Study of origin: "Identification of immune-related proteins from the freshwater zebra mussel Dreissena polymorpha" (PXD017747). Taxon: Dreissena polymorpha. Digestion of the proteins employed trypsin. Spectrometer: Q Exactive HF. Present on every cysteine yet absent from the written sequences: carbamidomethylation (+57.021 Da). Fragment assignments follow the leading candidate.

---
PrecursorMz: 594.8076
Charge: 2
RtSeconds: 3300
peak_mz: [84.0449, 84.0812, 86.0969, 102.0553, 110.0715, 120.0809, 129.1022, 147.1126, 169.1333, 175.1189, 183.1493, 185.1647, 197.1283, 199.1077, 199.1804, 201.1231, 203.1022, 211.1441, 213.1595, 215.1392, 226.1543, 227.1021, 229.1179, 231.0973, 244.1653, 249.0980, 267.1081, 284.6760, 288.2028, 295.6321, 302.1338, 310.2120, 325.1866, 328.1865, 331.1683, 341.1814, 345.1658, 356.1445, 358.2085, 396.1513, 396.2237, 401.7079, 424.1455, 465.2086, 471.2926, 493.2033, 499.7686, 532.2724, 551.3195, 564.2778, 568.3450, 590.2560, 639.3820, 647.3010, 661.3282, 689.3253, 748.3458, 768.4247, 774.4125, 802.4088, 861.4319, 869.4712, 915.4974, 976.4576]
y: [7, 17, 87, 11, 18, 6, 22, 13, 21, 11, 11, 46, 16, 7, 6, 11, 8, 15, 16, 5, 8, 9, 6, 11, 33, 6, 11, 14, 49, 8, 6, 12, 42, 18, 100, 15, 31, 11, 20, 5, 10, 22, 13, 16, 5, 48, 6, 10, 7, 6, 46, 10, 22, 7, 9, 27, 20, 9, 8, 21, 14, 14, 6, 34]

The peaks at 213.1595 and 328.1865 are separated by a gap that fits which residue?
Between the peaks lies a gap of 115.0270, matching aspartate (D), for which the residue mass is 115.0269.

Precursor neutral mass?
Result 1187.601 Da; calc: (m/z − 1.00728) × 2.

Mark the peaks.
m/z 175.1189: y1 +R
m/z 288.2028: y2 +I
m/z 532.2724: y4 +ED
m/z 647.3010: y5 +D
m/z 748.3458: y6 +T
m/z 861.4319: y7 +I
m/z 976.4576: y8 +D
m/z 213.1595: b2 +VL
m/z 328.1865: b3 +D
m/z 185.1647: a2
m/z 84.0449: imm E-H2O
m/z 86.0969: imm L/I
m/z 102.0553: imm E

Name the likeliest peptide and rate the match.
VLDITDEDIR, very high

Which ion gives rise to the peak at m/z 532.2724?
The peak at m/z 532.2724 belongs to y4, i.e. the last 4 residues (EDIR), charge 1+.

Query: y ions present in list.
y1, y2, y4, y5, y6, y7 and y8.

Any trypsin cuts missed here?
No missed sites.

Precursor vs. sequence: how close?
The calculated value is m/z 594.8090, and the resulting error is -2.3 ppm.